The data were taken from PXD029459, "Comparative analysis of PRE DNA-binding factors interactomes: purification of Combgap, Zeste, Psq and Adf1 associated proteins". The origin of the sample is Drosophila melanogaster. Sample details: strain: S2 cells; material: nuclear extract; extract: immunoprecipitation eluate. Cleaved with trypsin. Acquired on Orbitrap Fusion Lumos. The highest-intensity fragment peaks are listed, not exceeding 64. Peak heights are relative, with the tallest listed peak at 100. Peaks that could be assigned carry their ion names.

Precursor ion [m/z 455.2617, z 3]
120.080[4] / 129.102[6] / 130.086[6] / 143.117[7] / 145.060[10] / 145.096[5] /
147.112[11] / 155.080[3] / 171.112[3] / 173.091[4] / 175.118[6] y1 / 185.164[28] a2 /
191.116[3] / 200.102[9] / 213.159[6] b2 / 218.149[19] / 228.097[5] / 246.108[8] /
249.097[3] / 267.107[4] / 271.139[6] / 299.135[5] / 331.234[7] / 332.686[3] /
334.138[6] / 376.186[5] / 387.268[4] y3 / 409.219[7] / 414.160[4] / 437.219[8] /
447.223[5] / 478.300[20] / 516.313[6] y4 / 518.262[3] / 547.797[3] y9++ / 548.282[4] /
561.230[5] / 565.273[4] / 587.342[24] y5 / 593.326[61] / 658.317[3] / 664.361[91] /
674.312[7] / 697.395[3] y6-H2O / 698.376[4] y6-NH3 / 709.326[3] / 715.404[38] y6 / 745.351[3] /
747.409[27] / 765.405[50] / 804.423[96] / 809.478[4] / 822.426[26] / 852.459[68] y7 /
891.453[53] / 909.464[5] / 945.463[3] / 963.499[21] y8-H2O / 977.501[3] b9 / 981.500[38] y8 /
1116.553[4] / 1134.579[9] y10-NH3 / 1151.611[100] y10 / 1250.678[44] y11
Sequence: IVGIEHQAELVR (confidence 99%)
PTMs: none
Elemental formula: C60H102N18O18
Monoisotopic mass: 1362.7619 Da
Error: +1.0 ppm
Share of listed intensity explained: 39%
Backbone bonds with an ion: 10 of 11
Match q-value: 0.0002
Protein: Protein-L-isoaspartate(D-aspartate) O-methyltransferase (Pcmt, Q27869)
Order not fixed by the main ion series: L10-V11
Further peaks fit a co-eluting peptide: SGTADFLAK/2 at m/z 455.24, with b2 145.060, y1 147.112, y2 218.149, b3 246.108, y3 331.234, y4 478.300, y5 593.326, y6 664.361, y7 765.405, y8 822.426